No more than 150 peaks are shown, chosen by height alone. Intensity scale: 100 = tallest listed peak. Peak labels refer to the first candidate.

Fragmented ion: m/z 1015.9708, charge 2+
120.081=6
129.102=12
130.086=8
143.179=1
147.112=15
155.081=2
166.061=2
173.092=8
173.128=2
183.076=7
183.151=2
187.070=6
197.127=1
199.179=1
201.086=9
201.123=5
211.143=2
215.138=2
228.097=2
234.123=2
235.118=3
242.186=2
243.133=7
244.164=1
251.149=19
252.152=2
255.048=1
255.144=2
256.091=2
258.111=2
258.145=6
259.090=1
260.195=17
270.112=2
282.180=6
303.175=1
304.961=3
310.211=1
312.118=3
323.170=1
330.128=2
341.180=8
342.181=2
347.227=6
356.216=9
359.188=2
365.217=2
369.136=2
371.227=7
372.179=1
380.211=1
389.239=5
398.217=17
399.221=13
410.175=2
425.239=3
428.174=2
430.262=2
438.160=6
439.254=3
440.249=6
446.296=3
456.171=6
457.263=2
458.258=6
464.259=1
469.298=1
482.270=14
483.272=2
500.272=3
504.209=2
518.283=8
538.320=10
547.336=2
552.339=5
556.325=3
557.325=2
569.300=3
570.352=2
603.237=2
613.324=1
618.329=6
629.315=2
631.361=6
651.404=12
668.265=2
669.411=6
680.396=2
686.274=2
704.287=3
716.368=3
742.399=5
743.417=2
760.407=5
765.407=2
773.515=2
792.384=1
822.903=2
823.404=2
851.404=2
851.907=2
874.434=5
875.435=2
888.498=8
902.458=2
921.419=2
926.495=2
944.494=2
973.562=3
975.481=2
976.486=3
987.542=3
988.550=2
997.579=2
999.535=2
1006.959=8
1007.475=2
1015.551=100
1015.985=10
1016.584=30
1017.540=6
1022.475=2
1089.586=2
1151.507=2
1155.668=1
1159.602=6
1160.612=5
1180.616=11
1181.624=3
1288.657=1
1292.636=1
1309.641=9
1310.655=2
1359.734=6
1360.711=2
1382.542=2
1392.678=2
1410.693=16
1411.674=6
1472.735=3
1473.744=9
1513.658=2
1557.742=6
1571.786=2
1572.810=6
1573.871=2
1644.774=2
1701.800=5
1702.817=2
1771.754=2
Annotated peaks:
147.11,y(1)
260.20,y(2)
389.24,y(3)
518.28,y(4)
631.36,y(5)
760.41,y(6)
888.50,y(7)
1180.62,y(9)
1309.64,y(10)
1410.69,y(11)
1557.74,y(12)
1644.77,y(13)
822.90,y(13)^2+
1701.80,y(14)
851.40,y(14)^2+
201.09,b(2)
330.13,b(3)
1513.66,b(13)
1771.75,b(15)
129.10,y(1)-H2O
130.09,y(1)-NH3
242.19,y(2)-H2O
371.23,y(3)-H2O
500.27,y(4)-H2O
742.40,y(6)-H2O
999.54,y(8)-H2O
1292.64,y(10)-NH3
1392.68,y(11)-H2O
183.08,b(2)-H2O
312.12,b(3)-H2O
369.14,b(4)-H2O
456.17,b(5)-H2O
603.24,b(6)-H2O
704.29,b(7)-H2O
1382.54,b(12)-H2O
173.09,a(2)
1006.96,p-H2O^2+
1007.48,p-NH3^2+
120.08,immonium F
823.40,y(13)^2+ 13C
851.91,y(14)^2+ 13C
1181.62,y(9) 13C
1310.66,y(10) 13C
1702.82,y(14) 13C
First choice: EAEGSFTEYEKEIEELK
Estimated probability: 0.99
Mass error: -4.8 ppm; Matched intensity: 31%; Bond coverage: 14 of 16; Source protein: Nuclear autoantigenic sperm protein (Nasp, Q99MD9); Organism: Mus musculus; Order taken from the database: E1-A2, Y9-E10

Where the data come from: Organism of origin: Mus musculus. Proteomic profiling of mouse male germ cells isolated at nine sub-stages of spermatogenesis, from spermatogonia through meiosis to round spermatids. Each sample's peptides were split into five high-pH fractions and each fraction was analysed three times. The sample: material: male germ cells; fraction: fraction 5. Protease: trypsin. Fragmentation: HCD; instrument: Q Exactive HF.